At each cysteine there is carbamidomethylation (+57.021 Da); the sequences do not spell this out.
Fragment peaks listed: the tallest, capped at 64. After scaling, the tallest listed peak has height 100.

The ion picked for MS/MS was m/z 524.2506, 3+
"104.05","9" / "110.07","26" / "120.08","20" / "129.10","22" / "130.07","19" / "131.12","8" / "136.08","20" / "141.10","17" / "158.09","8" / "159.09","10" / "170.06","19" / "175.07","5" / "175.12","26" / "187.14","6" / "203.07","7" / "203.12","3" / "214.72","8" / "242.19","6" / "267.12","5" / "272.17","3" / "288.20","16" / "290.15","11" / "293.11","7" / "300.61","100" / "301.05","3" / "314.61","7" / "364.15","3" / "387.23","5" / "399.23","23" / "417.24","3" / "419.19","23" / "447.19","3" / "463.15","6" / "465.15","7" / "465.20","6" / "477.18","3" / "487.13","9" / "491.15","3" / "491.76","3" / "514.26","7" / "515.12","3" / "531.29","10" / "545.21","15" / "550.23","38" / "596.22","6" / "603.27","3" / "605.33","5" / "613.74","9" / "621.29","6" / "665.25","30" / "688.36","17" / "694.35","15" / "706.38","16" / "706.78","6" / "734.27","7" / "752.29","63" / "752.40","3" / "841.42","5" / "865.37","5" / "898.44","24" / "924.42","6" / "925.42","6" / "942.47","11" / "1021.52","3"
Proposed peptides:
1. LKYEATISDMEDR	almost certain
PTMs: none | Elemental formula: C66H107N17O25S | Monoisotopic mass: 1569.7345 Da | Mass error: -2.9 ppm | Intensity explained: 37% | Backbone bonds with an ion: 9 of 12 | Protein match: Myosin-14 (Myh14, Q6URW6) | Protein positions: 1051-1063 | Protein's organism: Mus musculus
Explained peaks:
m/z 104.05: imm. M
m/z 136.08: imm. Y
m/z 158.09: y1-NH3
m/z 175.12: y1
m/z 242.19: b2
m/z 290.15: y2
m/z 364.15: internal YEA
m/z 419.19: y3
m/z 447.19: internal ISDM
m/z 465.20: internal YEAT
m/z 550.23: y4
m/z 605.33: b5
m/z 665.25: y5
m/z 688.36: b6-H2O
m/z 706.38: b6
m/z 734.27: y6-H2O
m/z 752.29: y6
m/z 865.37: y7
m/z 1021.52: b9

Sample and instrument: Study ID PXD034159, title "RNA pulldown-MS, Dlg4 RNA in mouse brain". The biological material was derived from Mus musculus. Experimental condition: material: brain lysate; extract: RNA pulldown eluate (biotin elution). Protease used: trypsin. The experiment used Q Exactive HF as its mass spectrometer.